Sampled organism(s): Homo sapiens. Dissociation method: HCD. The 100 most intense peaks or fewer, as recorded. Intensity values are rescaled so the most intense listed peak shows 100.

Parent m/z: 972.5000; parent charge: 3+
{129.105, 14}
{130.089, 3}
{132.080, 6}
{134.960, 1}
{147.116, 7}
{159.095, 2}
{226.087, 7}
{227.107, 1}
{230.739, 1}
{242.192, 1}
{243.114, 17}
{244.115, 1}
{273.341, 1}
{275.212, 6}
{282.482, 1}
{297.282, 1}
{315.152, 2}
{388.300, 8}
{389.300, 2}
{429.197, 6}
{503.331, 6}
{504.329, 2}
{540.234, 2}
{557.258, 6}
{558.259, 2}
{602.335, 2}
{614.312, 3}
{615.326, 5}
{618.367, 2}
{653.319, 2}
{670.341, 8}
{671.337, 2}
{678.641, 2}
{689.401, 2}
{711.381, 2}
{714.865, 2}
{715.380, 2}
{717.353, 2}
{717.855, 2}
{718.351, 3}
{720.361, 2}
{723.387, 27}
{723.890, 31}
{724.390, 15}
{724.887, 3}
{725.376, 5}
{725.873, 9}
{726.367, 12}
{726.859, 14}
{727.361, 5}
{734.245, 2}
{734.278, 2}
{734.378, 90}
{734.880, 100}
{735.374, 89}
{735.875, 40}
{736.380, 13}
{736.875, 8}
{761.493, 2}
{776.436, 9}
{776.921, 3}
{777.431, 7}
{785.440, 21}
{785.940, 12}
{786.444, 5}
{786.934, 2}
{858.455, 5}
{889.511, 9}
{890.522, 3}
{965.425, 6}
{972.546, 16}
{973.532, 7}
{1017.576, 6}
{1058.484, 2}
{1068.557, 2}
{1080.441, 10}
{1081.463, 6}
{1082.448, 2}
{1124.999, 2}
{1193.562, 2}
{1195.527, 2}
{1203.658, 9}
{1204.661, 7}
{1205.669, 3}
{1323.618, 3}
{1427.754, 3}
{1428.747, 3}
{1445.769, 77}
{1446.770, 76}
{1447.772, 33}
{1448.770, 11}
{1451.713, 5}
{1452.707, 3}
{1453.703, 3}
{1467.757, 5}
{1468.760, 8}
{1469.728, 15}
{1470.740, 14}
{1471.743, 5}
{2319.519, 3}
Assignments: 147.116 [y1 +K]; 275.212 [y2 +K]; 388.300 [y3 +L]; 503.331 [y4 +D]; 689.401 [y6 +AD]; 776.436 [y7 +S]; 889.511 [y8 +L]; 1017.576 [y9 +Q]; 1203.658 [y10 +W]; 602.335 [y10 2+]; 1445.769 [y12 +NQ]; 723.387 [y12 2+]; 129.105 [y1-H2O]; 130.089 [y1-NH3]; 1427.754 [y12-H2O]; 714.865 [y12-NH3 2+]; 159.095 [W immonium]; 389.300 [y3 isotope]; 723.890 [y12 2+ isotope]; 724.390 [y12 2+ 2nd isotope]; 724.887 [y12 2+ 3rd isotope]; 890.522 [y8 isotope]; 1204.661 [y10 isotope]; 1205.669 [y10 2nd isotope]; 1428.747 [y12-H2O isotope]; 1446.770 [y12 isotope]; 1447.772 [y12 2nd isotope]; 1448.770 [y12 3rd isotope]
Peptide candidates: {"[+42.0106]-WRLDC[+57.0215]AQLKEKNQWQLSADDLKK": "90%"}
Theoretical neutral mass: 2914.4760 Da
Precursor error: +0.8 ppm
Intensity explained: 36%
Bonds covered: 10 of 22
From protein: 2',3'-cyclic-nucleotide 3'-phosphodiesterase (CNP, P09543)
Protein's organism: Homo sapiens
Residues the ladder does not order: W1-K11, N12-Q13, A18-D19